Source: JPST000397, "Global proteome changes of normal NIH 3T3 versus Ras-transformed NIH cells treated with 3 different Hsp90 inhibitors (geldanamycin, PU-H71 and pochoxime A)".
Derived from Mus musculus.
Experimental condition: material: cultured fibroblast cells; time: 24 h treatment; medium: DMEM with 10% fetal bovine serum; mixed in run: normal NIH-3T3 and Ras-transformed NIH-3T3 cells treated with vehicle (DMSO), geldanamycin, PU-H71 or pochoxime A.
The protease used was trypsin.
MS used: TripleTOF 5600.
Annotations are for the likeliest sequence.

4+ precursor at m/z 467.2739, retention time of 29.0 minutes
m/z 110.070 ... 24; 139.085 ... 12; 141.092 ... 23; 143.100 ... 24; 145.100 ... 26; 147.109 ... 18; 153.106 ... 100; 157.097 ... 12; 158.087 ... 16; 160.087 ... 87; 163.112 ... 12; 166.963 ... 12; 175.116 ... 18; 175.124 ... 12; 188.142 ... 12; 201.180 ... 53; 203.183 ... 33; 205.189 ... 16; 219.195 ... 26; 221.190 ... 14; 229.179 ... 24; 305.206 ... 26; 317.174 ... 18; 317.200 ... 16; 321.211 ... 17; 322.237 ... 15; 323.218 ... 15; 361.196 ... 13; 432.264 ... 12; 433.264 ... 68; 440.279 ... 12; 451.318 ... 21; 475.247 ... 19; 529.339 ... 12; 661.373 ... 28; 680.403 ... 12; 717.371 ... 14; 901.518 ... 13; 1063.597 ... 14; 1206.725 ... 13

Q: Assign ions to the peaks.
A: y(1) +R (175.116); y(2) +W (361.196); b(1) +[iTRAQ8plex]-Q (433.264); b(3) +LD (661.373); whole tag (305.206)

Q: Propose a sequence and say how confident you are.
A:
  [iTRAQ8plex]-QLDALNK[iTRAQ8plex]NWR	99%

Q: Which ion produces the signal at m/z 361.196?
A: The peak at m/z 361.196 is assigned to y(2), which represents the last 2 residues (WR), charge 1+.

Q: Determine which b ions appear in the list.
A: b1 and b3.

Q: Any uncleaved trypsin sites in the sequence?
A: 1 missed, following K7.